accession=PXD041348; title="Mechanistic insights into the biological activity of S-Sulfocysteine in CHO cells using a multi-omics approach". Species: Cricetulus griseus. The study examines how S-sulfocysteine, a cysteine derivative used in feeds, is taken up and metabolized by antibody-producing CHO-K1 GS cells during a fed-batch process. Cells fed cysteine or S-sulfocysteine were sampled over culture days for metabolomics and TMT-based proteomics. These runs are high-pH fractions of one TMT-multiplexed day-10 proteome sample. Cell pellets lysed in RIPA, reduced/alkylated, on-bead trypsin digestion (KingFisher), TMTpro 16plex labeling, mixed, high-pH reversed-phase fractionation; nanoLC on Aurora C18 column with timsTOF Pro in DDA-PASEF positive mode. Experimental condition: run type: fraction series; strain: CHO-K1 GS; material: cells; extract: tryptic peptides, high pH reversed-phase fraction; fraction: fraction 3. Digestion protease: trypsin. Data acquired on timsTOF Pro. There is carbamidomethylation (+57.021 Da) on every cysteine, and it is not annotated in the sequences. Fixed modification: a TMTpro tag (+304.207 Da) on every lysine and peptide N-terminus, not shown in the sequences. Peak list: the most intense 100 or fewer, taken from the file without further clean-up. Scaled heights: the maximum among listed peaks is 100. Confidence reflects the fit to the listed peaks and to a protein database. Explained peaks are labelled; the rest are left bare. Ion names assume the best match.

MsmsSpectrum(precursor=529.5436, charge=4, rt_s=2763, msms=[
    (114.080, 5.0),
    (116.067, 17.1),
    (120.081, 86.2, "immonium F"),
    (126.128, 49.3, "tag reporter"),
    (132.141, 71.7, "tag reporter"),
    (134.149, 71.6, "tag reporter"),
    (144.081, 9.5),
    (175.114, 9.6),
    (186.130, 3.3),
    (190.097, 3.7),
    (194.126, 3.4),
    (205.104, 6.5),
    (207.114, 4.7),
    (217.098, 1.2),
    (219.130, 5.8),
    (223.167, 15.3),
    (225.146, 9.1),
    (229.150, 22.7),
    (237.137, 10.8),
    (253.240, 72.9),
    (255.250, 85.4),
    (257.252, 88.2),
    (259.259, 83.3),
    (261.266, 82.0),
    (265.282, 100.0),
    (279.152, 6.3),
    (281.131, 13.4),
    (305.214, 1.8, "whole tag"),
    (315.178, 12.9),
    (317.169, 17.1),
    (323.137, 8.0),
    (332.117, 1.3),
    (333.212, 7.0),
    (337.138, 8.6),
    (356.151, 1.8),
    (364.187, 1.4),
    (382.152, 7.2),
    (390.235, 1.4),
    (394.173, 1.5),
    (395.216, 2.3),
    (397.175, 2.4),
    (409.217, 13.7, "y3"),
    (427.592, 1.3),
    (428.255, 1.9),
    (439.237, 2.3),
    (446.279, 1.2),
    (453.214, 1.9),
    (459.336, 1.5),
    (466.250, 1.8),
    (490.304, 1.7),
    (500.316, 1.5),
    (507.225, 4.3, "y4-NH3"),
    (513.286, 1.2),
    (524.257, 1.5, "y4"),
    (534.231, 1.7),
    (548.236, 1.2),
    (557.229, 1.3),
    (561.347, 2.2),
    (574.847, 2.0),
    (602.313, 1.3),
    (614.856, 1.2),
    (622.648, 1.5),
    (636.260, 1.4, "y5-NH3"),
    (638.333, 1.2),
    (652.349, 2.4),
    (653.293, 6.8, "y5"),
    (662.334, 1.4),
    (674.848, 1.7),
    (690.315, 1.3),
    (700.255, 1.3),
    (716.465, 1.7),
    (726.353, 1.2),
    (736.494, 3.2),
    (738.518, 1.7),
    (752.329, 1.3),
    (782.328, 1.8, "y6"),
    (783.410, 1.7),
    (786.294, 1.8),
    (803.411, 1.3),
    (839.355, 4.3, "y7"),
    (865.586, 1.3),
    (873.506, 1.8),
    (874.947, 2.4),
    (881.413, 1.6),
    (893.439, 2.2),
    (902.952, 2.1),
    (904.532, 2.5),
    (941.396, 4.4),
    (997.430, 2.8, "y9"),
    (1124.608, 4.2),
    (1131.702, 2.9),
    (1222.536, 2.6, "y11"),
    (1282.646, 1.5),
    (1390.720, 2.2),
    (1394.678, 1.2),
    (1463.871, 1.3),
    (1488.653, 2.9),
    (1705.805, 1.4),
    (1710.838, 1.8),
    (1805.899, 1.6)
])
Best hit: KRPQGTGEEDSFR [high]
Calculated monoisotopic mass: 2114.1366 Da
Precursor mass error: +4.1 ppm
Matched intensity: 28%
Bond coverage: 7 of 12
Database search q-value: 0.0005
Protein match: Poly [ADP-ribose] polymerase (Parp3, G3H896)
Location: 16-28
Precursor neutral mass: 2114.145 Da